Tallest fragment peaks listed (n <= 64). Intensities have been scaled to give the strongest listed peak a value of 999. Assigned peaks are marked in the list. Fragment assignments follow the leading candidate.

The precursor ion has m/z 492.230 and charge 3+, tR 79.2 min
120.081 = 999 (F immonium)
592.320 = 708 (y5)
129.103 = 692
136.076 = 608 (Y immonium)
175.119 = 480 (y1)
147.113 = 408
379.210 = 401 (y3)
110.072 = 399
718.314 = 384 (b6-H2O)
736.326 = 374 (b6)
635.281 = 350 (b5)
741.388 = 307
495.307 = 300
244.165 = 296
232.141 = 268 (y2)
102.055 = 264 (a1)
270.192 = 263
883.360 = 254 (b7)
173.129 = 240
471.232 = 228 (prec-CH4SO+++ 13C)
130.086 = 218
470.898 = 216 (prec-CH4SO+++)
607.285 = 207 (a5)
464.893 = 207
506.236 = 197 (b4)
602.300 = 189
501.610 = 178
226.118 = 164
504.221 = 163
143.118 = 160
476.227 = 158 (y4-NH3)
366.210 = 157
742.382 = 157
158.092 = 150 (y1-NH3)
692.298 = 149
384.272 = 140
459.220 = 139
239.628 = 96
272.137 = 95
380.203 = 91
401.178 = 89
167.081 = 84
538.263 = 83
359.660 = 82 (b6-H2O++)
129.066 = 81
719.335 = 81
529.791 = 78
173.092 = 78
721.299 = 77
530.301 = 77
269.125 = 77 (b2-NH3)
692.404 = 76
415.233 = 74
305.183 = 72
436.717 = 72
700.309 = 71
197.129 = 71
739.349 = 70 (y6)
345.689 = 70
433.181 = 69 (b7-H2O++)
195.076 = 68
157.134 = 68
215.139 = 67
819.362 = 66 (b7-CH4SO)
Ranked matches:
#1 ERGYETM[Oxidation]VNFGR, probability 99%
PTMs: oxidation on M7
Elemental formula: C62H95N19O21S
Calculated monoisotopic mass: 1473.6671 Da
Bonds covered: 7 of 11
Protein match: Receptor expression-enhancing protein 3 (REEP3, Q6NUK4)
Neutral mass: 1473.668 Da
Stretches of unproven order: E1-Y4, V8-N9

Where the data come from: The biological material was derived from Homo sapiens. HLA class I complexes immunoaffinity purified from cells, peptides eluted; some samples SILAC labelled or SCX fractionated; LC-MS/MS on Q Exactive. The sample: material: cells; extract: HLA class I bound peptides (immunoprecipitation); fraction: SCX fraction 2. Tandem mass spectra were obtained by HCD.